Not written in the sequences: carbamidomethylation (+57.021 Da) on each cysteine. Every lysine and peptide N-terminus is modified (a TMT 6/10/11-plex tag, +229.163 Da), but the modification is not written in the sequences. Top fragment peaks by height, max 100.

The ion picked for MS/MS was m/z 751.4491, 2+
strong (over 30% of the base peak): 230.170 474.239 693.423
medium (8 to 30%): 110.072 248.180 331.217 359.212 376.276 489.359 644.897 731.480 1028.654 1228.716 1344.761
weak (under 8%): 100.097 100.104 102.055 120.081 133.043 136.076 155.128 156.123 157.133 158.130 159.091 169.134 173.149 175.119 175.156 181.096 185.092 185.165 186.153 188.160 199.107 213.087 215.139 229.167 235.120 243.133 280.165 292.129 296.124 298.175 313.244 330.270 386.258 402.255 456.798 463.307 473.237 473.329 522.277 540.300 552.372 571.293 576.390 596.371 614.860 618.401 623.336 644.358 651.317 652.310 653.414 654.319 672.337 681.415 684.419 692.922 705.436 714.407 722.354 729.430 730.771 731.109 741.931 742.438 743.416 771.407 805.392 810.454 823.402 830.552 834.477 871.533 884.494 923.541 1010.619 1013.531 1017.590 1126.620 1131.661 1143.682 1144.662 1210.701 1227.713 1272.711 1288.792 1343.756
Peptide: EDPTVLELK - 99%
Mods: only the fixed ones; Matched intensity: 43%; Bonds covered: 8 of 8; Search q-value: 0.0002; Species: Bos taurus; Observed mass: 1500.884 Da; Residues the ladder does not order: none
Peak annotations: 102.055 is Imm-E, 230.170 is cleaved tag, 280.165 is internal PTV-H2O, 298.175 is internal PTV, 331.217 is a1, 359.212 is b1, 376.276 is y1, 474.239 is b2, 489.359 is y2, 540.300 is internal PTVLE, 571.293 is b3, 618.401 is y3, 672.337 is b4, 731.480 is y4, 742.438 is prec-H2O++, 743.416 is a5, 771.407 is b5, 830.552 is y5, 884.494 is b6, 1013.531 is b7, 1028.654 is y7, 1126.620 is b8, 1143.682 is y8

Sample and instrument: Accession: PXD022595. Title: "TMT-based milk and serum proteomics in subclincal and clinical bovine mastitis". Source organism: Bos taurus. Sample conditions: material: serum. Cleavage enzyme: trypsin. Data were collected on Q Exactive.